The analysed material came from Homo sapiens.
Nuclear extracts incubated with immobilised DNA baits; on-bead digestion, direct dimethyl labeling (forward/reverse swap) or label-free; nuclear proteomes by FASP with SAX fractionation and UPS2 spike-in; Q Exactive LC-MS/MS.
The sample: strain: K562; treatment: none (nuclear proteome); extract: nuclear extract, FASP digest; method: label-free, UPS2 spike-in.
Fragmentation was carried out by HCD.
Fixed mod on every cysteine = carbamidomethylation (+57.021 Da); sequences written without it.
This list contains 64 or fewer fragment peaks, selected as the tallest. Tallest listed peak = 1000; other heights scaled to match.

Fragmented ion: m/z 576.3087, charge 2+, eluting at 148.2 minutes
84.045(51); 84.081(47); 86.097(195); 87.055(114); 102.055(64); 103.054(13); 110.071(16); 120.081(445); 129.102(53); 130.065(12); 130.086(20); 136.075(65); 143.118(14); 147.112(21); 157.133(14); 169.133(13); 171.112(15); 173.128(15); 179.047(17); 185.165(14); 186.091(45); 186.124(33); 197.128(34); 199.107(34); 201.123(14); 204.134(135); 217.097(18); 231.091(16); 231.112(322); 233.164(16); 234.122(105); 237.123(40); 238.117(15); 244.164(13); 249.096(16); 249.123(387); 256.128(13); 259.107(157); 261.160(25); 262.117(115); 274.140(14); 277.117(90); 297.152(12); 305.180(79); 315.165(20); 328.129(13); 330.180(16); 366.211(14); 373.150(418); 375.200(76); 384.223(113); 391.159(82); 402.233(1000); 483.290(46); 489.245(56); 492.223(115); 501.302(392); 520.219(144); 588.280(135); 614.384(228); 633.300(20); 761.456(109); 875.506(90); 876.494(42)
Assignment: EFNFIVPTGK (prob. 99%)
Molecular formula: C55H82N12O15
Theoretical neutral mass: 1150.6023 Da
Precursor mass error: +0.5 ppm
Intensity explained: 80%
Bonds covered: 8 of 9
From protein: Far upstream element-binding protein 1 (FUBP1, Q96AE4)
Position in protein: 378-387
Species: Homo sapiens
Observed mass: 1150.603 Da
Residues whose order the peaks leave open: E1-F2
Explained peaks:
Imm-E-H2O: 84.05
Imm-K-NH3: 84.08
Imm-L/I: 86.10
Imm-N: 87.06
a1: 102.06
Imm-F: 120.08
y1-H2O: 129.10
y1-NH3: 130.09
y1: 147.11
int(VP-CO): 169.13
int(PT-CO): 171.11
y2-H2O: 186.12
int(VP): 197.13
int(PT): 199.11
y2: 204.13
int(FI-CO): 233.16
int(FN-CO): 234.12
int(PTG-H2O): 238.12
a2: 249.12
int(PTG): 256.13
b2-H2O: 259.11
int(FI): 261.16
int(FN): 262.12
b2: 277.12
y3: 305.18
b3-H2O: 373.15
int(NFI): 375.20
y4-H2O: 384.22
b3: 391.16
y4: 402.23
y5-H2O: 483.29
y5: 501.30
b4-H2O: 520.22
y6: 614.38
b5-H2O: 633.30
y7: 761.46